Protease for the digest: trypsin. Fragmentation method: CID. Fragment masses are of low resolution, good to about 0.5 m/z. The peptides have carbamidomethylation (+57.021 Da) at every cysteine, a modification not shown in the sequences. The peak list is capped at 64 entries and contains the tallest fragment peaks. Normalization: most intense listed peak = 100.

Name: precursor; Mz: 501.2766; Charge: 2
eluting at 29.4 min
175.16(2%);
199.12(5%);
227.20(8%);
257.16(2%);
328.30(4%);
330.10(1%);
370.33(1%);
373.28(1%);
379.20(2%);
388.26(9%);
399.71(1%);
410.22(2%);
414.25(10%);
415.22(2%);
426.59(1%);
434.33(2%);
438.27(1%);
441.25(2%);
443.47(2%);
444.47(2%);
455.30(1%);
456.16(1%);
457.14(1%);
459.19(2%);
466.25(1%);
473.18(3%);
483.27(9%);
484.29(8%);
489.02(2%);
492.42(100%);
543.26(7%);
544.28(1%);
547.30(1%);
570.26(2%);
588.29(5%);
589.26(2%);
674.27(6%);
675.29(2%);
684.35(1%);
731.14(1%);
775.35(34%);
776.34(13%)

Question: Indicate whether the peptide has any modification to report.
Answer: The answer is no.

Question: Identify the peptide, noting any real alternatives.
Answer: {"LLTMEPAAR": 0.99}

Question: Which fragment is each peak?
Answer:
- 199.12: a2
- 227.20: b2
- 328.30: b3
- 379.20: y7-H2O 2+
- 388.26: y7 2+
- 414.25: y4
- 415.22: y4 isotope
- 492.42: parent-H2O 2+
- 543.26: y5
- 544.28: y5 isotope
- 588.29: b5
- 589.26: b5 isotope
- 674.27: y6
- 675.29: y6 isotope
- 775.35: y7
- 776.34: y7 isotope

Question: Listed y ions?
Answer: y4, y5, y6 and y7.

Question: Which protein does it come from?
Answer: non-specific serine/threonine protein kinase (CHLRE_11g467568v5, A0A2K3D7A2), residues 353 to 361.

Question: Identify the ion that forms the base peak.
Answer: m/z 492.42 = parent-H2O 2+; the whole peptide after loss of water.

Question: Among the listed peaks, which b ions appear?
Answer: b2, b3 and b5.